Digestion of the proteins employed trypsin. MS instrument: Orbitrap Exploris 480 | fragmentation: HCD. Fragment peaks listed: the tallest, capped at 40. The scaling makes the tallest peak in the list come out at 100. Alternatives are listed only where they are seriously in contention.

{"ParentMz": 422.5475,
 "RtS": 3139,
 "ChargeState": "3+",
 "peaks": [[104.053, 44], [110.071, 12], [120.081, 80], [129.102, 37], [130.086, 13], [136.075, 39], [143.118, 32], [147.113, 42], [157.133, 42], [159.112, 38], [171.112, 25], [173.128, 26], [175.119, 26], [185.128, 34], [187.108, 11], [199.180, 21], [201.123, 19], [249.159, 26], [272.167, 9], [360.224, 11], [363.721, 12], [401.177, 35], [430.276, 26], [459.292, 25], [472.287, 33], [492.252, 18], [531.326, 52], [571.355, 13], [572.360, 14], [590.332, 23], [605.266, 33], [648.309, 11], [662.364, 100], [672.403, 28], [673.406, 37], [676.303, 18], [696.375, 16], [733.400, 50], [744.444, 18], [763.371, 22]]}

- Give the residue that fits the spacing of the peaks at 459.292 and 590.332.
  The spacing comes out at 131.040. That corresponds to methionine (M), residue mass 131.040.

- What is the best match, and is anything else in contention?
  REDFGAMVNVK (99%)

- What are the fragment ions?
  120.08: imm(F); 104.05: imm(M); 147.11: y1; 129.10: y1-H2O; 401.18: b3; 605.27: b5; 459.29: y4; 590.33: y5; 676.30: b6; 130.09: y1-NH3; 648.31: a6; 360.22: y3

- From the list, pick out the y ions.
  y1, y3, y4 and y5.

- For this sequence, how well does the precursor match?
  -2.2 ppm, based on a calculated m/z of 422.5484.

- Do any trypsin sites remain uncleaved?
  1, C-terminal to R1.

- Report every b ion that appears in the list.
  b3, b5 and b6.